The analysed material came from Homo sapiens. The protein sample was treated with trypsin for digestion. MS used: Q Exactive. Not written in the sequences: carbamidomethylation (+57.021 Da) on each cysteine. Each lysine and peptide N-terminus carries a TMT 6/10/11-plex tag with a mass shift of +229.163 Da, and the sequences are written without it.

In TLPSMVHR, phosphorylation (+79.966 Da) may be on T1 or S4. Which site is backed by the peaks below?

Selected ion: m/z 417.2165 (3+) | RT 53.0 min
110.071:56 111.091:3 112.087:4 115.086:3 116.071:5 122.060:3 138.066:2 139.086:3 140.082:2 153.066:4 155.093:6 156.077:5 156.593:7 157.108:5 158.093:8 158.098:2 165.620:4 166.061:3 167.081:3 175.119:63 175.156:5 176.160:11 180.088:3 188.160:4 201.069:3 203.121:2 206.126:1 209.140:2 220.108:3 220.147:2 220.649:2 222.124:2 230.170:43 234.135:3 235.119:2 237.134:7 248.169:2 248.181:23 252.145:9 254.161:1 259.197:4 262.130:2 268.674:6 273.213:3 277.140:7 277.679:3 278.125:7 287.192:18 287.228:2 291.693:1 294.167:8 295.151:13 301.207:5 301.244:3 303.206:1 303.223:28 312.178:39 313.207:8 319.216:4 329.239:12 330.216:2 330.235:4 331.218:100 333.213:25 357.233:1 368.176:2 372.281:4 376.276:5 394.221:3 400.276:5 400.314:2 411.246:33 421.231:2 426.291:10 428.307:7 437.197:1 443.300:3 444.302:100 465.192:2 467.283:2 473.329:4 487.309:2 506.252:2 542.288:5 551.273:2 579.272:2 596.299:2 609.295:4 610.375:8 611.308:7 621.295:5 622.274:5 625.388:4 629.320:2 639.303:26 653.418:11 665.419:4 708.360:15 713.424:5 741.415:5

Evidence: b1+ at 331.218 and b2+ at 444.302. Fits S4. Does not fit T1. Answer: S4 (TLPS(ph)MVHR).

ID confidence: almost certain
Labelled peaks:
ion	m/z
Imm-H	110.071
Imm-R-NH3	112.087
y2++	156.593
y1-H2O+	157.108
y1-NH3+	158.093
y1+	175.119
y3++	206.126
VH-CO internal	209.140
intact tag	230.170
VH internal	237.134
y2-H2O+	294.167
y2-NH3+	295.151
a1+	303.223
y2+	312.178
b1+	331.218
MVH internal	368.176
y3-NH3+	394.221
y3+	411.246
b2-H2O+	426.291
b2+	444.302
y4+	542.288
b4-H3PO4+	610.375
y5-H3PO4+	611.308
b4+	708.360
b5-H3PO4+	741.415